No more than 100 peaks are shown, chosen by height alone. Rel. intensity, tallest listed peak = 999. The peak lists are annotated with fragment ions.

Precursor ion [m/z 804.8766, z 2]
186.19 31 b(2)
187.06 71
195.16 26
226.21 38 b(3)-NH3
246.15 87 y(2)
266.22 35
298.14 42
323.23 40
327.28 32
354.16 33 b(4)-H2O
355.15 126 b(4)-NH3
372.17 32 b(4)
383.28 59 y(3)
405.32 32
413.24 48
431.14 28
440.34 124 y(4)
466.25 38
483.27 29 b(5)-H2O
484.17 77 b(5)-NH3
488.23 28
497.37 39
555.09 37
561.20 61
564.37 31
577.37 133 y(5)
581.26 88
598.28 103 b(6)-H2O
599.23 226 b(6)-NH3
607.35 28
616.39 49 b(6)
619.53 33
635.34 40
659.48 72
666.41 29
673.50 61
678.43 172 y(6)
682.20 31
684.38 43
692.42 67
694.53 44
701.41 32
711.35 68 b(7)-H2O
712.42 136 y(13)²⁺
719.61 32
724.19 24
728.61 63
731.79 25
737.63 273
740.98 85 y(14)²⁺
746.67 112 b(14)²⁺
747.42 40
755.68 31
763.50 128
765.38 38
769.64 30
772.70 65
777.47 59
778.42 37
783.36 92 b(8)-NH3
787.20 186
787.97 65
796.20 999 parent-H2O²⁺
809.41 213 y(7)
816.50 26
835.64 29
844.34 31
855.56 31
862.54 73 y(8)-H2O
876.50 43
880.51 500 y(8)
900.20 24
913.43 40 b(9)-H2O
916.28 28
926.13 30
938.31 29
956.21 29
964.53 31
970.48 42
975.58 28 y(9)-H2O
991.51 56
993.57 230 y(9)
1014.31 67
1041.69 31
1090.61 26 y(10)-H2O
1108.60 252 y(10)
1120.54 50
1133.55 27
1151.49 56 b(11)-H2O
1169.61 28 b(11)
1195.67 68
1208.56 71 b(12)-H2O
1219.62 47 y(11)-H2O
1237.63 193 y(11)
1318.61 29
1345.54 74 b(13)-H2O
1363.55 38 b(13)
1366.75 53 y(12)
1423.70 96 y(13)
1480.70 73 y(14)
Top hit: QGGEEDIAMTHGHKV
Probability correct: 99%
Molecular formula: C66H105N21O24S | Theoretical neutral mass: 1607.7362 Da | Error: +1.5 ppm | Cleavages seen: 14 of 14 | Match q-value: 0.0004 | Neutral mass: 1607.739 Da | Residues the ladder does not order: none

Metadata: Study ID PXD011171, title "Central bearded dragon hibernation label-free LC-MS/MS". Taxon: Pogona vitticeps. Digestion enzyme: trypsin. Which instrument? Orbitrap Fusion Lumos. Low-resolution MS/MS; allow 0.5 m/z on fragment masses.